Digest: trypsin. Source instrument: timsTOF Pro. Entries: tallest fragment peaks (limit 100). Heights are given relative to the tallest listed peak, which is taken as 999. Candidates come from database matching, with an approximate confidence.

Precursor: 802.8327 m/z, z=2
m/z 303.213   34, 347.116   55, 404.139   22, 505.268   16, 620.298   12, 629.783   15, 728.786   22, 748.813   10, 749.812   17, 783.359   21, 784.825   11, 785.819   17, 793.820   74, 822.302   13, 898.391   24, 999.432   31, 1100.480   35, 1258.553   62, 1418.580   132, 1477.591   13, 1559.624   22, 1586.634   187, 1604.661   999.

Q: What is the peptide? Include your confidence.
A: WC[Carbamidomethyl]GTTTDYDSDRK
Estimated confidence: high, 99%

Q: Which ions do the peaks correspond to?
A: y2 303.213, b2 347.116, b3 404.139, y4 505.268, y5 620.298, y11²⁺ 629.783, y6 783.359, prec-H2O²⁺ 793.820, b7 822.302, y7 898.391, y8 999.432, y9 1100.480, y11 1258.553, y12 1418.580, prec 1604.661

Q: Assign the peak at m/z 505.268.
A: mz=505.268; ion=y4; description=the last 4 residues (SDRK), charge 1+